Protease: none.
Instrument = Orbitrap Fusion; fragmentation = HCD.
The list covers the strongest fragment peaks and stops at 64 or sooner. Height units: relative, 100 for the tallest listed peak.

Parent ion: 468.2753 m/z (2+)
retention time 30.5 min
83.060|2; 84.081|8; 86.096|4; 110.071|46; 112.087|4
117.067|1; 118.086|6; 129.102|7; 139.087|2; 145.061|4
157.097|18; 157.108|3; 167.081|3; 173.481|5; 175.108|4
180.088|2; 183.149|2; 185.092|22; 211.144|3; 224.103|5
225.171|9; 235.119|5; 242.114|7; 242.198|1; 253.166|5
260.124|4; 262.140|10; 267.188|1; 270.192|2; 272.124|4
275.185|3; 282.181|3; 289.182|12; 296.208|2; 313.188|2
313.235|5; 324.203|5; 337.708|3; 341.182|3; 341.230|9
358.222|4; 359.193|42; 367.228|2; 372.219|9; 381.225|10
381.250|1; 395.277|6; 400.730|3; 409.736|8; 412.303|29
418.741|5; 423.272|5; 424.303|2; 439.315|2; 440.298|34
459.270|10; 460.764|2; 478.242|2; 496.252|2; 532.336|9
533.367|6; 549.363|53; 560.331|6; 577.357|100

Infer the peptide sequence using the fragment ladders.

Precursor m/z 468.2753, charge 2+, neutral mass 934.536 Da.

y series from the C-terminal end, starting value H2O + H+ (19.018):
y1 118.086: +99.068 = V
y2 175.108: +57.022 = G
y3 262.140: +87.032 = S
y4 359.193: +97.053 = P
y5 496.252: +137.059 = H
From the final y ion to the full peptide (MH+): 439.29 = residues left unassigned

b series from the N-terminal end, starting value H+ (1.007):
b2 270.192: +269.185 = a gap (could be L/I + R, in either order)
b3 341.230: +71.038 = A
b4 440.298: +99.068 = V
b5 577.357: +137.059 = H

Combined: (269.185 Da)AVHPSGV. These steps give only the mass of each gap.

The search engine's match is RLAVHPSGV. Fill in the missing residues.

RL accounts for the 269.185 gap (calc. 269.185).
Whole peptide: calculated 934.535 Da, measured 934.536.

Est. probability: 99%
Ions assigned: imm. L/I (86.096), imm. H (110.071), imm. R-NH3 (112.087), int. SG-CO (117.067), y1+ (118.086), int. SG (145.061), y2-H2O+ (157.097), int. PS-H2O (167.081), y2+ (175.108), int. PS (185.092), int. PSG-H2O (224.103), int. HP (235.119), int. PSG (242.114), a2+ (242.198), b2-NH3+ (253.166), y3+ (262.140), b2+ (270.192), b5++ (289.182), a3+ (313.235), b3-NH3+ (324.203), b6++ (337.708), y4-H2O+ (341.182), b3+ (341.230), y4+ (359.193), b7-H2O++ (372.219), b7++ (381.225), b8-H2O++ (400.730), b8++ (409.736), a4+ (412.303), b4-NH3+ (423.272), b4+ (440.298), p-H2O++ (459.270), y5-H2O+ (478.242), y5+ (496.252), a5+ (549.363), b5-NH3+ (560.331), b5+ (577.357)